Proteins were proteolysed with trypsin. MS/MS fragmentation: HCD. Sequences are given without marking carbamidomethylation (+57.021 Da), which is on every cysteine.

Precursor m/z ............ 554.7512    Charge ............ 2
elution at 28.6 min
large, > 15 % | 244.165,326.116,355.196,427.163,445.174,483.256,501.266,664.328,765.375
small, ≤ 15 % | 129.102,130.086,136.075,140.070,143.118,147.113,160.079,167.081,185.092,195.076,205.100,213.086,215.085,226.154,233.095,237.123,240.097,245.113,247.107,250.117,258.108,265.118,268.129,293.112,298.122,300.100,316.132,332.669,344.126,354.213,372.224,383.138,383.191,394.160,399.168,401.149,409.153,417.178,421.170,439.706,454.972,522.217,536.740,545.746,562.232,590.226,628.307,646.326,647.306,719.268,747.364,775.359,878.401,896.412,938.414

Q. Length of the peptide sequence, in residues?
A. Residue count: 9.

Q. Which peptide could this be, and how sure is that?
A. (pyro)-QTMTYEQPK
ID confidence: 99%

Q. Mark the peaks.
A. y1 (147.113) | y2 (244.165) | y3 (372.224) | y4 (501.266) | y5 (664.328) | y5^2 (332.669) | y6 (765.375) | y6^2 (383.191) | y7 (896.412) | b2 (213.086) | b3 (344.126) | b4 (445.174) | y1-H2O (129.102) | y1-NH3 (130.086) | y2-H2O (226.154) | y3-H2O (354.213) | y3-NH3 (355.196) | y4-H2O (483.256) | y5-NH3 (647.306) | y6-H2O (747.364) | y7-H2O (878.401) | y7-H2O^2 (439.706) | b2-H2O (195.076) | b3-H2O (326.116) | b4-H2O (427.163) | b5-H2O (590.226) | b6-H2O (719.268) | a2 (185.092) | a3 (316.132) | a4 (417.178) | parent-H2O^2 (545.746) | int TM-CO (205.100) | int TM-H2O (215.085) | int TM (233.095) | int TY-CO (237.123) | int EQ-H2O (240.097) | int TY-H2O (247.107) | int EQ (258.108) | int TY (265.118) | int YE (293.112) | int TYE (394.160) | int YEQ (421.170) | int TYEQ (522.217) | imm Y (136.075)